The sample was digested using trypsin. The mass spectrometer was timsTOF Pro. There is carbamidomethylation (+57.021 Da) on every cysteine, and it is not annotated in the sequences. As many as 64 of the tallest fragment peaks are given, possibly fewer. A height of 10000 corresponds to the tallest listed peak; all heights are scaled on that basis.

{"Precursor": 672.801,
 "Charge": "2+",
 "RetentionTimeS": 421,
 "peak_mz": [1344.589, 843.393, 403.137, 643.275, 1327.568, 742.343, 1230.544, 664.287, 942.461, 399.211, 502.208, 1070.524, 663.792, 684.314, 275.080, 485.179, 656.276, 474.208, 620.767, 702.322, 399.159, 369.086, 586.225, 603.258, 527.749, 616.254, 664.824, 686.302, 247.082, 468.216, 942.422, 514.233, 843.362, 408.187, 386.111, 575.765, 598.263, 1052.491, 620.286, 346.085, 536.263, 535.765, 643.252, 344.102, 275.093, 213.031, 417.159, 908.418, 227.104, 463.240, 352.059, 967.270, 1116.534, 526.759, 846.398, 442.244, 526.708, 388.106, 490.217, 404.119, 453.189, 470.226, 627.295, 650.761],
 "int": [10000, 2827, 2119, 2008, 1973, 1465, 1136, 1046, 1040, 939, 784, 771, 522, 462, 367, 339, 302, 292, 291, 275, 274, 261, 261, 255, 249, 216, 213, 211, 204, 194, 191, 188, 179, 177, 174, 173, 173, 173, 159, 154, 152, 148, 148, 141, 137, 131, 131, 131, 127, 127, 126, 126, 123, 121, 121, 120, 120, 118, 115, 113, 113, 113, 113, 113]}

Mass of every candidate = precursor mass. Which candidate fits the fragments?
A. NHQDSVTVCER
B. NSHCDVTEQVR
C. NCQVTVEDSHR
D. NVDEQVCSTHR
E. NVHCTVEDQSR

The answer is C.

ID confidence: secure, 99%
Assigned peaks: {"399.211": "y3 +SHR", "514.233": "y4 +D", "643.275": "y5 +E", "742.343": "y6 +V", "843.393": "y7 +T", "942.461": "y8 +V", "1070.524": "y9 +Q", "535.765": "y9(2+)", "1230.544": "y10 +C", "275.080": "b2 +NC", "403.137": "b3 +Q", "502.208": "b4 +V", "603.258": "b5 +T", "702.322": "b6 +V", "1052.491": "y9-18", "526.759": "y9-18(2+)", "386.111": "b3-17", "485.179": "b4-17", "586.225": "b5-17", "684.314": "b6-18", "247.082": "a2", "474.208": "a4", "663.792": "precursor-18(2+)", "664.287": "precursor-17(2+)", "1344.589": "precursor", "536.263": "y9(2+) 13C"}